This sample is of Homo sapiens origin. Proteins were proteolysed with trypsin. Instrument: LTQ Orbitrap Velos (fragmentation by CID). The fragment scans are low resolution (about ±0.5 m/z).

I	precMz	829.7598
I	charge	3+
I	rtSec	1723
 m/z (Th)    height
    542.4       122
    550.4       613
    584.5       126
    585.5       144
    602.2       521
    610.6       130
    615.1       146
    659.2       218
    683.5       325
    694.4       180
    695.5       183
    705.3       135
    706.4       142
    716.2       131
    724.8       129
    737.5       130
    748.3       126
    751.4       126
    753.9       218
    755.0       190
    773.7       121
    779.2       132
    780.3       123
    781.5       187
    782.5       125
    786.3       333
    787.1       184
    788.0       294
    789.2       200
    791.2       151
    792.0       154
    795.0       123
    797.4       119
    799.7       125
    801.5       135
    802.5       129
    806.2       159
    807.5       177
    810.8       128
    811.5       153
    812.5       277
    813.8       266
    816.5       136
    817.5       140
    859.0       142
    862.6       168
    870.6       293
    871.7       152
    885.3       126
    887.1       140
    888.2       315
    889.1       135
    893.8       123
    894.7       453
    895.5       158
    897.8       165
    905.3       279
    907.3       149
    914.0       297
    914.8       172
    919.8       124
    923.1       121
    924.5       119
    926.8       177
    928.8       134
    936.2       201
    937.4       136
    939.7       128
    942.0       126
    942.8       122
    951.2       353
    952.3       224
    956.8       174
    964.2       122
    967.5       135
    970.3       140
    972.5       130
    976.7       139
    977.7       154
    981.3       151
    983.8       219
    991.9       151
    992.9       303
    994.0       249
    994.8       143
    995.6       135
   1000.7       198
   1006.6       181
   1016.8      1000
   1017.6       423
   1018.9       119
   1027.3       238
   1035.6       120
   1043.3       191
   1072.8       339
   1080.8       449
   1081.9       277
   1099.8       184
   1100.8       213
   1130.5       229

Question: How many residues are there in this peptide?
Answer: Residue count: 22.

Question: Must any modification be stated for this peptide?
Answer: No, none.

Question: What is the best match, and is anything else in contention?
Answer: MPVQMIGDILAAELSHMQAYIR
ID confidence: 98%

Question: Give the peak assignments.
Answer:
mz,ion
585.5,b11(2+)
695.5,y12(2+)
781.5,y6
786.3,y21(3+)
894.7,y16(2+)
951.2,y17(2+)
1016.8,y18(2+)
1080.8,y19(2+)

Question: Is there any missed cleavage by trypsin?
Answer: Missed sites: 0.

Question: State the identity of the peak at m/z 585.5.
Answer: m/z 585.5 is identified as b11(2+), representing the first 11 residues (MPVQMIGDILA), charge 2+.

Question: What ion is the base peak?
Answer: For m/z 1016.8, the assignment is y18(2+): the last 18 residues (MIGDILAAELSHMQAYIR), charge 2+.